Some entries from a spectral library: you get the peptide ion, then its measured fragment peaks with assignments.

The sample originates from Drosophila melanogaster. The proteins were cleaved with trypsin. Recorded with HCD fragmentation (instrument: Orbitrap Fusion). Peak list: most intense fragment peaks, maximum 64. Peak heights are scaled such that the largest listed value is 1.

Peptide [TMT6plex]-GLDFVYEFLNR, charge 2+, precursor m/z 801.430
120.081|0.257 <imm(F)>
136.076|0.227 <imm(Y)>
158.092|0.073 <y1-NH3>
175.119|0.411 <y1>
188.160|0.058
228.134|0.031 <internal LN>
230.170|0.421 <cleaved tag>
233.165|0.059 <internal FL-CO>
238.082|0.040
255.108|0.088
259.196|0.083 <a1>
261.160|0.042 <internal FL>
272.135|0.240 <y2-NH3>
277.118|0.032 <internal EF>
287.191|0.268 <b1>
289.161|0.081 <y2>
293.113|0.159 <internal YE>
362.171|0.038 <internal DFV>
368.192|0.059
372.280|0.199 <a2>
376.275|0.063
381.223|0.038
385.219|0.066 <y3-NH3>
392.181|0.041 <internal VYE>
400.275|0.132 <b2>
402.245|0.067 <y3>
417.302|0.043
440.181|0.085 <internal YEF>
443.317|0.053
462.755|0.035
515.261|0.034
515.302|1.000 <b3>
532.288|0.070 <y4-NH3>
539.250|0.033 <internal FVYE>
549.314|0.454 <y4>
634.376|0.057 <a4>
662.371|0.572 <b4>
678.357|0.073 <y5>
733.444|0.181 <a5>
761.439|0.817 <b5>
792.424|0.060 <p-H2O²⁺>
792.919|0.108 <p-NH3²⁺>
824.394|0.031 <y6-NH3>
841.420|0.176 <y6>
896.508|0.073 <a6>
924.502|0.391 <b6>
940.488|0.124 <y7>
1025.550|0.116 <a7>
1053.544|0.646 <b7>
1070.531|0.036 <y8-NH3>
1087.556|0.747 <y8>
1172.618|0.069 <a8>
1185.555|0.043 <y9-NH3>
1200.612|0.207 <b8>
1202.583|0.186 <y9>
1313.697|0.047 <b9>
1315.668|0.064 <y10>
1372.688|0.149
1426.700|0.079
1427.699|0.117
1429.709|0.099
1443.724|0.228
1444.725|0.503
1446.732|0.465
Estimated probability: 0.99

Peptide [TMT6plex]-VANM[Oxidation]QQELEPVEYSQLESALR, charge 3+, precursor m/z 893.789
169.134|0.559 <internal PV-CO>
175.119|0.372 <y1>
197.129|0.417 <internal PV>
215.139|0.106 <internal EL-CO>
216.098|0.087 <internal SQ>
229.118|0.097 <internal VE>
230.170|0.344 <cleaved tag>
240.098|0.157 <internal QE-H2O>
241.082|0.102
243.134|0.132 <internal EL>
248.181|0.119
258.108|0.188 <internal QE>
299.181|0.202
301.244|0.149 <a1>
307.695|0.102
326.171|0.380 <internal EPV>
329.239|0.254 <b1>
331.181|0.434
339.694|0.232
354.697|0.274
363.211|0.155
386.696|0.199
395.210|0.265
400.276|0.304 <b2>
403.723|0.088
410.213|0.160
417.302|0.095
418.727|0.090
427.240|0.100
442.213|0.089
446.272|0.438 <y4>
450.725|0.104
459.239|0.241
486.324|0.102 <a3>
489.234|0.091 <internal PVEY>
514.319|0.837 <b3>
523.760|0.295
569.361|0.111
575.315|0.222 <y5>
597.356|0.206 <b4-CH4SO>
661.354|0.542 <b4>
688.399|0.233 <y6>
697.420|0.086
725.415|0.233 <b5-CH4SO>
761.418|0.100 <a5>
789.413|0.486 <b5>
816.458|0.161 <y7>
853.474|0.176 <b6-CH4SO>
886.518|0.122
903.490|0.484 <y8>
917.472|0.179 <b6>
982.516|0.318 <b7-CH4SO>
1046.515|0.380 <b7>
1066.553|0.493 <y9>
1095.601|0.124 <b8-CH4SO>
1159.599|0.114 <b8>
1195.596|0.429 <y10>
1224.643|0.193 <b9-CH4SO>
1288.641|0.193 <b9>
1294.665|0.144 <y11>
1391.717|0.913 <y12>
1392.720|1.000 <y12+i>
1520.760|0.099 <y13>
1521.764|0.128 <y13+i>
Estimated probability: 0.99